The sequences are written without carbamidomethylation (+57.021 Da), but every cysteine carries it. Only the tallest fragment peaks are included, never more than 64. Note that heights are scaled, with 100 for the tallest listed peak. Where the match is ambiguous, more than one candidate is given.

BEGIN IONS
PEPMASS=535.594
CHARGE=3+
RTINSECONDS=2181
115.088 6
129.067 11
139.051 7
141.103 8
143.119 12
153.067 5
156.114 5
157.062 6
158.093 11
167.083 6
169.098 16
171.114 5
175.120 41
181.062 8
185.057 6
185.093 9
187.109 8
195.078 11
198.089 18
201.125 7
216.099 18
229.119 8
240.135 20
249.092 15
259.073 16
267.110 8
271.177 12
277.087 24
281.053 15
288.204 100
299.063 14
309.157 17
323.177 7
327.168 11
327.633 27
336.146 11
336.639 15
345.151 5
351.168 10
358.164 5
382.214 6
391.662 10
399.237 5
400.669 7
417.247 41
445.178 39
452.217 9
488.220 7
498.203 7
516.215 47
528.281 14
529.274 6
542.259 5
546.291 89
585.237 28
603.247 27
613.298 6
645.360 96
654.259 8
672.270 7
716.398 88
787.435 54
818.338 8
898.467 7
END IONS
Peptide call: M(ox)EPAASSQAAVEELR (confident, 99%)
Mods: oxidation on M1 | Intensity explained: 78% | Source protein: SH3 domain-containing kinase-binding protein 1 (SH3KBP1, Q96B97) | Residues: 599-613 | Species: Homo sapiens | Precursor neutral mass: 1603.760 Da | Residues whose order the peaks leave open: M1-E2, P3-A4, S7-Q8
Assignments: {"y(1)": 175.120, "y(2)": 288.204, "y(3)": 417.247, "y(4)": 546.291, "y(5)": 645.360, "y(6)": 716.398, "y(7)": 787.435, "b(2)": 277.087, "b(4)": 445.178, "b(5)": 516.215, "b(6)": 603.247, "b(8)": 818.338, "y(1)-NH3": 158.093, "y(2)-NH3": 271.177, "y(3)-H2O": 399.237, "y(4)-H2O": 528.281, "y(8)-NH3": 898.467, "b(2)-H2O": 259.073, "b(5)-CH4SO": 452.217, "b(5)-H2O": 498.203, "b(6)-H2O": 585.237, "b(7)-H2O": 672.270, "a(2)": 249.092, "a(5)": 488.220, "int. PA-CO": 141.103, "int. AV-CO": 143.119, "int. PA": 169.098, "int. AV": 171.114, "int. SQ-H2O": 198.089, "int. VE-CO": 201.125, "int. SQ": 216.099, "int. VE": 229.119, "int. PAA": 240.135, "int. PAAS": 327.168, "int. VEE": 358.164, "int. PAASSQ": 542.259}

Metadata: Sample from Homo sapiens. Digested with trypsin. MS/MS fragmentation: HCD.